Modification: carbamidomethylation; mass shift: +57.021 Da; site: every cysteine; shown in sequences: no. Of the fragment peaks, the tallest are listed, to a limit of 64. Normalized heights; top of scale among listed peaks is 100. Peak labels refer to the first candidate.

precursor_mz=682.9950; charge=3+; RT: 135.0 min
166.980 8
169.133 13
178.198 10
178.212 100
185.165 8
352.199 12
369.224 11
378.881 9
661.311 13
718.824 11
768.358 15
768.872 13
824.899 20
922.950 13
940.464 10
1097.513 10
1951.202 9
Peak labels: 661.311 (y10^2+) | 718.824 (y11^2+ +D) | 768.358 (y12^2+ +V) | 824.899 (y13^2+ +L)
ID: DSPVLVDFFEDTESYRK (0.90)
PTMs: none | Formula: C92H135N21O32 | Theoretical neutral mass: 2045.9582 Da | Precursor error: +2.4 ppm | Intensity explained: 21% | Bonds covered: 4 of 16 | Precursor neutral mass: 2045.963 Da

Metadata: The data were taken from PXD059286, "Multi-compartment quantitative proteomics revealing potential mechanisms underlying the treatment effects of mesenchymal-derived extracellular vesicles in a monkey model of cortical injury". The sample analysed here came from Macaca mulatta. The enzyme used for digestion was trypsin. The instrument was Orbitrap Fusion Lumos, and the fragmentation method was HCD.